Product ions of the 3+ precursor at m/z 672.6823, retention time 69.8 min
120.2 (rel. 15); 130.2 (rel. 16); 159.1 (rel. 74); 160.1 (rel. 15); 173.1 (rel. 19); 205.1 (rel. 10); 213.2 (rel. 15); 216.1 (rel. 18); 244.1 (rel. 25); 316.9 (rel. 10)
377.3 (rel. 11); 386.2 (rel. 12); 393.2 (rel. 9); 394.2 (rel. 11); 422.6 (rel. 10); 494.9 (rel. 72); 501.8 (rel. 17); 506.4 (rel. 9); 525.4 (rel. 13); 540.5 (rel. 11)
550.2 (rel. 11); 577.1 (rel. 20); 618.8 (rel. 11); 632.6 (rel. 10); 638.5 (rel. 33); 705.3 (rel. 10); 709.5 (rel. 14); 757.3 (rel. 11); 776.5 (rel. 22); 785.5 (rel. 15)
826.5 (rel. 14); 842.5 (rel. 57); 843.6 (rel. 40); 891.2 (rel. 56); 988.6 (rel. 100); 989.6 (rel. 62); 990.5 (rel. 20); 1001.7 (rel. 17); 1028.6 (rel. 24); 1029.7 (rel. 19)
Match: RAPSILFGWPDAQAETTR
Estimated probability: 0.99
Mods: none | Intensity explained: 70% | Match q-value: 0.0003 | Measured neutral mass: 2015.025 Da | Residues the ladder does not order: R1-I5, T16-R18
Assigned peaks: y3+ = 377.3 | y4+ = 506.4 | y5+ = 577.1 | y6+ = 705.3 | y7+ = 776.5 | y8+ = 891.2 | y9+ = 988.6 | y9++ = 494.9 | b5+ = 525.4 | b6+ = 638.5 | b7+ = 785.5 | b7++ = 393.2 | b8+ = 842.5 | b9+ = 1028.6 | b4-H2O+ = 394.2 | F immonium = 120.2 | W immonium = 159.1 | b8+ isotope = 843.6 | y9+ isotope = 989.6 | b9+ isotope = 1029.7

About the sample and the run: Derived from Methylorubrum extorquens PA1. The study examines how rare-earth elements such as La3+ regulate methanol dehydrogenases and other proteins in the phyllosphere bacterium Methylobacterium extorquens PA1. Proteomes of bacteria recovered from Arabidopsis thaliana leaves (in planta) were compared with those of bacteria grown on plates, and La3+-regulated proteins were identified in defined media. The sample: strain: PA1; material: bacterial cells. Peptides were generated by digestion with trypsin. MS2 spectra: HCD, acquired on Orbitrap Fusion. Fragment tolerance: 0.5 m/z.